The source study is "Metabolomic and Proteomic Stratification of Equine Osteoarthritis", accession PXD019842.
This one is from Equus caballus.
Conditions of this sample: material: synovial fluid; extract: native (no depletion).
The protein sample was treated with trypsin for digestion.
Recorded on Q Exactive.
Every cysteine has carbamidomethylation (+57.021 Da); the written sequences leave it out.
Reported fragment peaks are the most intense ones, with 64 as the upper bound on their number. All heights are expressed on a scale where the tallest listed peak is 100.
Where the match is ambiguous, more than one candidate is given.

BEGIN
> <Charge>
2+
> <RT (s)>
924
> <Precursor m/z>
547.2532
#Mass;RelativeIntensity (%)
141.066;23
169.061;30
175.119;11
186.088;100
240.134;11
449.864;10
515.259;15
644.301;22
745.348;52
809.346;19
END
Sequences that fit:
1. ANVTEEQM(ox)R (prob. 0.99)
Modified residues: oxidation on M8
Explained intensity: 85%
Backbone bonds with an ion: 4 of 8
Taxon: Equus caballus
Stretches of unproven order: A1-N2, T4-E6, Q7-M8
Ion assignments: 175.119 = y1, 809.346 = y6, 186.088 = b2, 644.301 = b6, 515.259 = y4-CH4SO, 745.348 = y6-CH4SO, 169.061 = b2-NH3